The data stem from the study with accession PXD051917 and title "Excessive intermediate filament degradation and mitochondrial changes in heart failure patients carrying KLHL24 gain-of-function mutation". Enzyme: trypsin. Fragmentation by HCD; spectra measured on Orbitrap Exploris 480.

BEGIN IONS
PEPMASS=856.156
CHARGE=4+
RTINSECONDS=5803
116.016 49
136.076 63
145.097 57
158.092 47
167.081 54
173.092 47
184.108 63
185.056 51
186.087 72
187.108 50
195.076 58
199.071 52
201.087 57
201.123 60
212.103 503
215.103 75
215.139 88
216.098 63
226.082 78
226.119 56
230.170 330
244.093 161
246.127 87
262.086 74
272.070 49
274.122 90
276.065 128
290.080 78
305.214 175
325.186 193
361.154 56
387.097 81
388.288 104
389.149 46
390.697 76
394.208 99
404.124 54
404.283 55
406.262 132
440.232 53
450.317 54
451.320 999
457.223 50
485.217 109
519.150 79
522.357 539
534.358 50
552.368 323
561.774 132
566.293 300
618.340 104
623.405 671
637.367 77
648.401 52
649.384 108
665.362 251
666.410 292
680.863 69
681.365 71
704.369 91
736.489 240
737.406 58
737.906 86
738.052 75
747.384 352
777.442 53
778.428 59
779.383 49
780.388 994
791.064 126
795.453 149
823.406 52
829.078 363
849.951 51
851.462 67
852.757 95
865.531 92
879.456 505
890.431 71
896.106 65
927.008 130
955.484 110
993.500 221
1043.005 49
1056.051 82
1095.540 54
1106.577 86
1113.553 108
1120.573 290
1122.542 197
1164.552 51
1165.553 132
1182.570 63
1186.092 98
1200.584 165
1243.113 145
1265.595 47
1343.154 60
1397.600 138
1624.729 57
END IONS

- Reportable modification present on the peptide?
  Yes. Modification list: a TMTpro tag on the N-terminus, carbamidomethylation on C2, carbamidomethylation on C8, carbamidomethylation on C15, carbamidomethylation on C20 and a TMTpro tag on K24.

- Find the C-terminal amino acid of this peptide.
  Lysine (K).

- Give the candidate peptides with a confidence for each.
  (tmtpro)-TC(cam)VDVNEC(cam)DLNPNIC(cam)LSGTC(cam)ENTK(tmtpro) [99%]

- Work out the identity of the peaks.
  intact tag: 305.214
int. LNP: 325.186
int. C(cam)LS: 361.154
int. C(cam)DL: 389.149
int. NEC(cam): 404.124
b(1)+: 406.262
y(1)+: 451.320
int. PNIC(cam): 485.217
int. NEC(cam)D: 519.150
y(2)-H2O+: 534.358
y(2)+: 552.368
b(2)+: 566.293
a(3)+: 637.367
y(3)-H2O+: 648.401
y(3)-NH3+: 649.384
b(3)+: 665.362
y(3)+: 666.410
y(4)-H2O+: 777.442
y(4)-NH3+: 778.428
b(4)+: 780.388
y(4)+: 795.453
a(5)+: 851.462
b(5)+: 879.456
y(13)-H2O++: 890.431
y(5)+: 955.484
b(6)+: 993.500
y(7)-H2O+: 1095.540
y(7)+: 1113.553
b(7)+: 1122.542
y(8)-H2O+: 1182.570
y(8)+: 1200.584
b(9)+: 1397.600
b(11)+: 1624.729

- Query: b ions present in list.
  b1, b2, b3, b4, b5, b6, b7, b9 and b11.

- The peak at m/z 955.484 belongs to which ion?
  Peak m/z 955.484 -> y(5)+: the last 5 residues (CENTK), charge 1+.